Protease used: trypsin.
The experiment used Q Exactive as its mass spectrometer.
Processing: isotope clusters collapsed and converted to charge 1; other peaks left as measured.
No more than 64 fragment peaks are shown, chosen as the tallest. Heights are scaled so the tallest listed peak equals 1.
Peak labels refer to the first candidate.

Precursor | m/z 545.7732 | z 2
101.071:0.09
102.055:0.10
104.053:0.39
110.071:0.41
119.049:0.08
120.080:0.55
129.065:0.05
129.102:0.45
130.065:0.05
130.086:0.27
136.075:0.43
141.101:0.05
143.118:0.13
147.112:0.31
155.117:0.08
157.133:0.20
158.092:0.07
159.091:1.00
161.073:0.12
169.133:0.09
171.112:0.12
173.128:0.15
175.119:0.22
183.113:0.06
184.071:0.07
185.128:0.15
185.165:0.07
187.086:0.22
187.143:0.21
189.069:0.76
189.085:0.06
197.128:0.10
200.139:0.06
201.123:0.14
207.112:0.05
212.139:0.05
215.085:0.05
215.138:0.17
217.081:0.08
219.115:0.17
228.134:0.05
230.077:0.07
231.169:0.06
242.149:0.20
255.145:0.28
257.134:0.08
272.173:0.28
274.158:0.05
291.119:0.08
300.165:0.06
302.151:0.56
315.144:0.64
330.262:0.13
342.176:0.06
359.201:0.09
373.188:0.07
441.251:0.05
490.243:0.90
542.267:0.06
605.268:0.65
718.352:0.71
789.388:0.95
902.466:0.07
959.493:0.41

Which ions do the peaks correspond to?
104.053 (imm. M), 143.118 (internal GL-CO), 157.133 (internal LA-CO), 158.092 (y1-NH3+), 161.073 (a2+), 171.112 (internal GL), 175.119 (y1+), 185.128 (internal LA), 189.069 (b2+), 242.149 (internal GLA), 255.145 (y2-NH3+), 272.173 (y2+), 274.158 (a3+), 302.151 (b3+), 342.176 (y3-NH3+), 359.201 (y3+), 373.188 (b4+), 490.243 (y4+), 605.268 (y5+), 718.352 (y6+), 789.388 (y7+), 902.466 (y8+), 959.493 (y9+)

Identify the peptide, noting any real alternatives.
MGLALDMSPR (firm)

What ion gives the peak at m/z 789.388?
It is y7+ at m/z 789.388: the last 7 residues (ALDMSPR), charge 1+.